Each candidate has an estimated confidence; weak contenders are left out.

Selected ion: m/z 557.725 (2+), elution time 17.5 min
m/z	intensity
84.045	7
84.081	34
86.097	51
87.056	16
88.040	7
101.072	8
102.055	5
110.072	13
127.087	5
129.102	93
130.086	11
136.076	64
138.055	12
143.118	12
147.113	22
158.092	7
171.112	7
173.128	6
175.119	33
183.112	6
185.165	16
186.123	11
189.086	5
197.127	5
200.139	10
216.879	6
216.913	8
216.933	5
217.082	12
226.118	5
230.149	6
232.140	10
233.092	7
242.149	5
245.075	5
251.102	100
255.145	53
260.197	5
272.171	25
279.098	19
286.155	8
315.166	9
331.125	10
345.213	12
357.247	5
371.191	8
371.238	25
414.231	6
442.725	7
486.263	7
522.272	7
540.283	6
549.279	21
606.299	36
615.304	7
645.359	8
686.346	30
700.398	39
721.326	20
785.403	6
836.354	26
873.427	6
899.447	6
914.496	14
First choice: DYDDGPGYGR 0.99
Modifications: none
Molecular formula: C47H63N13O19
Calculated mass: 1113.4363 Da
Explained intensity: 32%
Bonds covered: 6 of 9
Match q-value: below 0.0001
Protein match: RNA helicase (QR46_4242, A0A132NNW3)
Location: 21-30
Protein's organism: Giardia duodenalis
Residues the ladder does not order: D1-Y2, P6-Y8
Peaks accounted for: 88.040 a(1) | 136.076 imm(Y) | 158.092 y(1)-NH3 | 175.119 y(1) | 232.140 y(2) | 251.102 a(2) | 279.098 b(2) | 549.279 y(5) | 606.299 y(6) | 721.326 y(7) | 836.354 y(8)

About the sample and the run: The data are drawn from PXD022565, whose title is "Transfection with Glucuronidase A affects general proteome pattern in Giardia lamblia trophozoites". Sample organism: Giardia duodenalis assemblage B. Recorded for this sample: strain: WBC6; material: trophozoites; genotype: wild type (untransfected); medium: modified TYI-S-33. The protein sample was treated with trypsin for digestion. Instrument: Q Exactive HF; fragmentation: HCD.